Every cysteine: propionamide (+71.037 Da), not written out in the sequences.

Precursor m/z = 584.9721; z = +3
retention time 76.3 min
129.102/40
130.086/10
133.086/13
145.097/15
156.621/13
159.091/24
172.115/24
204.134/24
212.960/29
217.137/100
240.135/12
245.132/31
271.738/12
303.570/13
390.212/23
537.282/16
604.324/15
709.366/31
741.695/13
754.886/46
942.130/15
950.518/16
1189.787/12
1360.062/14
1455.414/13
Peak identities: y2 +GK at 204.134, y3 +W at 390.212, y4 +F at 537.282, y6 +TA at 709.366, y9 +AAV at 950.518, y11 2+ +EK at 604.324, y14 2+ +TAE at 754.886, b2 +ML at 245.132, y1-H2O at 129.102, y1-NH3 at 130.086, a2 at 217.137, imm. W at 159.091
Top hit: MLTAEEKAAVTAFWGK
Probability: 90%
Elemental formula: C80H125N19O23S; Error: +1.6 ppm; Share of listed intensity explained: 65%; Backbone bonds with an ion: 7 of 15; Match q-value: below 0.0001; From protein: Hemoglobin subunit beta (HBB, P02070); Measured neutral mass: 1751.894 Da; Order not shown by the fragments: M1-L2, T3-E5, E6-K7, A8-V10, T11-A12, G15-K16

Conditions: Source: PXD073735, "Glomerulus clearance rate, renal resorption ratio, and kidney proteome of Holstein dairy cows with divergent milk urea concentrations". The sample was taken from Bos taurus. The sample: strain: German Holstein; material: kidney cortex and medulla; medium: total mixed ration, 15% crude protein. Proteolytic enzyme: trypsin. The mass spectrometer used for acquisition was Q Exactive HF.